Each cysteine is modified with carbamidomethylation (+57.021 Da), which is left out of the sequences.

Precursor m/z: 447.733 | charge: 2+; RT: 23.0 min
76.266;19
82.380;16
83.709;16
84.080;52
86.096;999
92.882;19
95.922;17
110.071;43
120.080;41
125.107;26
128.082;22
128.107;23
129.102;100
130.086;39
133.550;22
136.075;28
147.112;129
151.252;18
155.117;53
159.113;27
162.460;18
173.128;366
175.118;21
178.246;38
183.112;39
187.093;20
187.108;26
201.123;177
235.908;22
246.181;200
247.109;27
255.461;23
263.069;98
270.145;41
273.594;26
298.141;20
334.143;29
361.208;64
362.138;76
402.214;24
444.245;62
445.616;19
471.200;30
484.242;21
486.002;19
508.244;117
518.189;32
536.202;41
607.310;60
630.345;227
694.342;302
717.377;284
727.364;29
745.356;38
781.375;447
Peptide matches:
1. LSSVM(ox)DVK: 99%
Molecular formula: C37H67N9O14S; Monoisotopic mass: 893.4528 Da; Explained intensity: 83%; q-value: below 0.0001; Precursor neutral mass: 893.451 Da; Residues whose order the peaks leave open: none
Explained peaks: L/I immonium at 86.10 | y7 at 781.38 | a2 at 173.13 | y6 at 694.34 | y7-CH4SO at 717.38 | y6-CH4SO at 630.35 | y2 at 246.18 | b2 at 201.12 | y1 at 147.11 | y4 at 508.24 | y1-H2O at 129.10 | internal-M(ox)D at 263.07 | internal-VM(ox)D at 362.14 | y3 at 361.21 | y4-CH4SO at 444.25 | y5 at 607.31 | K-NH3 immonium at 84.08 | b3-H2O at 270.15 | b2-H2O at 183.11 | y1-NH3 at 130.09 | internal-SVM(ox) at 334.14 | internal-SV-CO at 159.11 | internal-VM(ox) at 247.11 | internal-SV at 187.11

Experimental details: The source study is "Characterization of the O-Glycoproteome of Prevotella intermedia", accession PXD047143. Derived from Prevotella intermedia ATCC 25611 = DSM 20706. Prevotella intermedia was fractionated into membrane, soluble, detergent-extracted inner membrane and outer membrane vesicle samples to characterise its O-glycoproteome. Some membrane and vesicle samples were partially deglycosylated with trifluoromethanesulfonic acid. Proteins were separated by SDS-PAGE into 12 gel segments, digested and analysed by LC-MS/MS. Cleavage enzyme: trypsin. The measurements were made on Orbitrap Fusion Lumos.